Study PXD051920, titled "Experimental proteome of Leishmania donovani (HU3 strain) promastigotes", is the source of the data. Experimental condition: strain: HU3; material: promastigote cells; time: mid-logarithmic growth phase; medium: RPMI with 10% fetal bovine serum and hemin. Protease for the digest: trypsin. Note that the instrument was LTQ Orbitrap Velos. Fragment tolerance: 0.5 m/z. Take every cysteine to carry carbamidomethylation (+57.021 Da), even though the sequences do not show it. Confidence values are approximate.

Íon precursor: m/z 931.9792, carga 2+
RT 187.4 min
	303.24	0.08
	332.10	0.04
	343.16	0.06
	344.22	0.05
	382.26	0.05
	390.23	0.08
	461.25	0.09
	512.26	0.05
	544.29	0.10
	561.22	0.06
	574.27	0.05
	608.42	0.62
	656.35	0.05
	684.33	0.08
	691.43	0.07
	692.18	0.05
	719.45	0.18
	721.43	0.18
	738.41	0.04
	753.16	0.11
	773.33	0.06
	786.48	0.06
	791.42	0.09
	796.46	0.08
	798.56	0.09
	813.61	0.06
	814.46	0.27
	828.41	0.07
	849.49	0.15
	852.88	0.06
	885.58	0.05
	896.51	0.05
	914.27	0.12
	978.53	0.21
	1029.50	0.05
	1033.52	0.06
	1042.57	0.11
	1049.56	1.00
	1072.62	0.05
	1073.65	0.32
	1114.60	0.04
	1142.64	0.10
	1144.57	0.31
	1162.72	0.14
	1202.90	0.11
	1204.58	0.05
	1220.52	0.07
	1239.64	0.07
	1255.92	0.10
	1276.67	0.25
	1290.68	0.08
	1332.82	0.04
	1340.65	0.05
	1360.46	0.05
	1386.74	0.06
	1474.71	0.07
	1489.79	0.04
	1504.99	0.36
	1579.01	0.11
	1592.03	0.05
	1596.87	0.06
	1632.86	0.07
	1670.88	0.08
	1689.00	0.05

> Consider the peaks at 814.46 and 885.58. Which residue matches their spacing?
Observed 71.12, residue mass 71.04, matched to alanine (A).

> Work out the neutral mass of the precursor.
Mass (neutral) 1861.944 Da, computed as (m/z − 1.00728) × 2.

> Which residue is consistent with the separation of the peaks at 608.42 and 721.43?
Gap of 113.01 observed, consistent with residue mass 113.08 for leucine or isoleucine (L/I).

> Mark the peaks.
y10 = 1049.56, y6 = 608.42, y14 = 1504.99, b8 = 814.46, y12 = 1276.67, y9 = 978.53, y7 = 721.43, y8 = 849.49, y11 = 1162.72, y14++ = 753.16, b11 = 1142.64, y5 = 461.25, b7-NH3 = 684.33, y4 = 390.23, y3 = 303.24, b17-H2O = 1670.88, a8 = 786.48, b9 = 885.58, b17 = 1689.00, a11 = 1114.60

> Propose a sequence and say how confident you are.
SAISPMNIAEQIFASAGR
Estimated probability: 99%

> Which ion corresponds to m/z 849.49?
The identity of the m/z 849.49 peak is y8: the last 8 residues (QIFASAGR), charge 1+.

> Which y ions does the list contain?
y3, y4, y5, y6, y7, y8, y9, y10, y11, y12 and y14.